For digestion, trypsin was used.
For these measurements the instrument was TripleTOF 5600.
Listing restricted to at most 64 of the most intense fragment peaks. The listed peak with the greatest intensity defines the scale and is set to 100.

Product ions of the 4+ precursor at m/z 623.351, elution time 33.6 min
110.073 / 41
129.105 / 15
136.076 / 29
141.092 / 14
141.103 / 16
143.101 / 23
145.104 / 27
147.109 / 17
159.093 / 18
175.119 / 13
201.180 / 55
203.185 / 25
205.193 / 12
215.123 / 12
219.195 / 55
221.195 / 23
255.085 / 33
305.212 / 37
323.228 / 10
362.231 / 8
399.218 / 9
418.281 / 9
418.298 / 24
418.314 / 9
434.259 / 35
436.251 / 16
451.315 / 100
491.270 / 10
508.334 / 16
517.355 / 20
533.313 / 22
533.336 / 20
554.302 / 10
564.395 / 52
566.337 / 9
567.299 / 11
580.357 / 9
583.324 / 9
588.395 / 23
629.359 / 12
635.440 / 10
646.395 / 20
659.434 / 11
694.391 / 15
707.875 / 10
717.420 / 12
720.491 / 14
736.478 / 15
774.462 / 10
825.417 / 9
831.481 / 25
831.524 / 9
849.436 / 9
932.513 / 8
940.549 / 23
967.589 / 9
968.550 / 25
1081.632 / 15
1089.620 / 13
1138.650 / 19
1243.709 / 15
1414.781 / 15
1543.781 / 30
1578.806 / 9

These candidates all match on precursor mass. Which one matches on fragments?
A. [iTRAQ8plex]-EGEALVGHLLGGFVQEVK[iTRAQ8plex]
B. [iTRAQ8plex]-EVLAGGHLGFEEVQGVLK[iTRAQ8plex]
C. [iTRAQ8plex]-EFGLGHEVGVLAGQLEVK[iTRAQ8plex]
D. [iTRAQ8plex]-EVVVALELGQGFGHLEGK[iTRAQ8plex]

Chosen: B ([iTRAQ8plex]-EVLAGGHLGFEEVQGVLK[iTRAQ8plex]). Compare the matched b and y ions: 3 for A, 14 for B, 2 for C and 4 for D.

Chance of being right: 99%
Fragment matches: 451.32 y(1), 564.40 y(2), 110.07 imm H, 305.21 whole tag, 434.26 b(1), 1543.78 b(12), 968.55 b(7), 831.48 b(6), 940.55 a(7), 533.31 b(2), 646.40 b(3), 1138.65 b(9), 1414.78 b(11), 1081.63 b(8), 720.49 y(4), 707.88 b(11)(2+), 774.46 b(5), 831.52 y(5)-NH3